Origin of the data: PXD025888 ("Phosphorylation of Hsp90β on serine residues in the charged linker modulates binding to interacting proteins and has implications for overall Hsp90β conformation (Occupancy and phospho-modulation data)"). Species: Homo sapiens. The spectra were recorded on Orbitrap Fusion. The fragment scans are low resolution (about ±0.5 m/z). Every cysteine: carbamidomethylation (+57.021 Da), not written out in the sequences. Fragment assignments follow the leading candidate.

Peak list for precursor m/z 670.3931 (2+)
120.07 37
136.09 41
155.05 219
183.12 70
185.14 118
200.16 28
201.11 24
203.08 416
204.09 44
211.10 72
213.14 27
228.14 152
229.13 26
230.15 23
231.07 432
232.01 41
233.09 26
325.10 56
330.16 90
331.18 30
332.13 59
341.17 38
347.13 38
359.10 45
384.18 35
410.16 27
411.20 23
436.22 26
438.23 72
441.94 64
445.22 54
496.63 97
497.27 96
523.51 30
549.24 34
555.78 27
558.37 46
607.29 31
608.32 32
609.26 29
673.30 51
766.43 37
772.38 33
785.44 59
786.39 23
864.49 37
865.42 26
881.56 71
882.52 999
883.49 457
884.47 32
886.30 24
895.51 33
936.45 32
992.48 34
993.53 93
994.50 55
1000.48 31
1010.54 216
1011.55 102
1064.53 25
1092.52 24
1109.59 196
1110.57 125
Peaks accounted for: 185.14: y1 | 332.13: y2 | 445.22: y3 | 558.37: y4 | 785.44: y6 | 882.52: y7 | 1010.54: y8 | 1109.59: y9 | 231.07: b2 | 330.16: b3 | 895.51: b8 | 864.49: y7-H2O | 993.53: y8-NH3 | 1092.52: y9-NH3 | 213.14: b2-H2O | 203.08: a2 | 120.07: imm F | 786.39: y6 13C | 883.49: y7 13C | 994.50: y8-NH3 13C | 1011.55: y8 13C | 1110.57: y9 13C
Suggested sequence: VMVQPINLIFR(+10) - secure, 99%
Modifications: a heavy SILAC label on R11
Theoretical neutral mass: 1338.7721 Da
Precursor error: -0.4 ppm
Cleavages seen: 8 of 10
Measured neutral mass: 1338.772 Da